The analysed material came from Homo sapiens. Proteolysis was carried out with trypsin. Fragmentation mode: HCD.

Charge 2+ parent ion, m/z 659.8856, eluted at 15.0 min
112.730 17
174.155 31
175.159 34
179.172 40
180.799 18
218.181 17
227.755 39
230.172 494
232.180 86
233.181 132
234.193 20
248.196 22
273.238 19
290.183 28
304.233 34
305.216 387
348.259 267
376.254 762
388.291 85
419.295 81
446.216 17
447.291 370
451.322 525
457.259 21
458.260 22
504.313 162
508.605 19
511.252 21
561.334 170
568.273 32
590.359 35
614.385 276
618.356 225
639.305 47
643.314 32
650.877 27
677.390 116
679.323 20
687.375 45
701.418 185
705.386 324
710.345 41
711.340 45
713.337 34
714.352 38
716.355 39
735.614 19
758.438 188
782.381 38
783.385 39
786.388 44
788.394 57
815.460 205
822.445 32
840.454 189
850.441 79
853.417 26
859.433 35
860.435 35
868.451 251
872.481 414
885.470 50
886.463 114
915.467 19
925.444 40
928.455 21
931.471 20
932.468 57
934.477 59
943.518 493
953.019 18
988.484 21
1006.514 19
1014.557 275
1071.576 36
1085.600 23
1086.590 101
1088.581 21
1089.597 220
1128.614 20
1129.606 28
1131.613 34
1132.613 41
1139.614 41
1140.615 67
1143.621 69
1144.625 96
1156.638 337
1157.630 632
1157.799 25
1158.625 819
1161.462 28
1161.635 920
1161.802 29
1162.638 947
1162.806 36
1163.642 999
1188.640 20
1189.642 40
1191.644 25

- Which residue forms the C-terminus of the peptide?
  The residue is lysine (K).

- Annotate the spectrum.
  305.216 (cleaved tag), 348.259 (a1), 376.254 (b1), 419.295 (a2), 447.291 (b2), 451.322 (y1), 504.313 (b3), 561.334 (b4), 590.359 (a5), 614.385 (y2), 618.356 (b5), 650.877 (precursor-H2O²⁺), 677.390 (a6), 687.375 (b6-H2O), 701.418 (y3), 705.386 (b6), 758.438 (y4), 815.460 (y5), 840.454 (a7), 850.441 (b7-H2O), 868.451 (b7), 872.481 (y6), 943.518 (y7)

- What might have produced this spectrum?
  (tmtpro)-AAGGGSYK(tmtpro), probability 99%